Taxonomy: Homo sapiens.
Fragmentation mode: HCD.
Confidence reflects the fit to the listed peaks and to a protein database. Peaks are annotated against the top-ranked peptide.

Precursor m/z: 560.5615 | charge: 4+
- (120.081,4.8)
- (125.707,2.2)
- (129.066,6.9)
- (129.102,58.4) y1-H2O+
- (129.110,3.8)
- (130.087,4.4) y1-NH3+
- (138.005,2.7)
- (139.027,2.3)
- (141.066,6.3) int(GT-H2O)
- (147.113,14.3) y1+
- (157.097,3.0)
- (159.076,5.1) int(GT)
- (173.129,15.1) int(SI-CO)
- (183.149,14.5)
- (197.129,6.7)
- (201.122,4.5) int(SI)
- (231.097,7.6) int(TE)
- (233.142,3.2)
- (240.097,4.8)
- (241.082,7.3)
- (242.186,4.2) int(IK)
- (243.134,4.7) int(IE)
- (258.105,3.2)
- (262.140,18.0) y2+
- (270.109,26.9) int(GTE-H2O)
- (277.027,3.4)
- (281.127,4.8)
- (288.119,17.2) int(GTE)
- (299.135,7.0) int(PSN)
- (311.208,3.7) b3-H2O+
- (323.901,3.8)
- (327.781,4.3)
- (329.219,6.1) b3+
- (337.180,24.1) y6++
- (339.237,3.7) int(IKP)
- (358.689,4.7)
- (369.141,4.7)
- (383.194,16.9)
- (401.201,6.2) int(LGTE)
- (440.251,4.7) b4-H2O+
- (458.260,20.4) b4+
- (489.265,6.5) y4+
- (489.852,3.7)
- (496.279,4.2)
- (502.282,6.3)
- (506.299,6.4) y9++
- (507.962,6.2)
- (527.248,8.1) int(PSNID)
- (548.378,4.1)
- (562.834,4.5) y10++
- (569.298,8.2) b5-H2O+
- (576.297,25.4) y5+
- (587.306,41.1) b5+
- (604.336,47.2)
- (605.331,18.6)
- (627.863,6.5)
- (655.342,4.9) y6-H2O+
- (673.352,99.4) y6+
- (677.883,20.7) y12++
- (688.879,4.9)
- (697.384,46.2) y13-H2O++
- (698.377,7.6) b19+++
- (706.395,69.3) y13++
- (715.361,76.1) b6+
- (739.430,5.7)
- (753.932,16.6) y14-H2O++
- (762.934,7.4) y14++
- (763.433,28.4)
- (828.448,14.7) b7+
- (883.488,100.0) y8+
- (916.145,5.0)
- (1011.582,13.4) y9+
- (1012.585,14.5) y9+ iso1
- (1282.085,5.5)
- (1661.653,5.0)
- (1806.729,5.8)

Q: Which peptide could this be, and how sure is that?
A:
1. KSIEEQLGTEIKPIPSNIDK - very high

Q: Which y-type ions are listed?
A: y1, y2, y4, y5, y6, y8, y9, y10, y12, y13 and y14.

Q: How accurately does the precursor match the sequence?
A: Using the theoretical m/z of 560.5600, one obtains an error of +2.8 ppm.

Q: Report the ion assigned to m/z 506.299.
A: It is y9++ at m/z 506.299: the last 9 residues (KPIPSNIDK), charge 2+.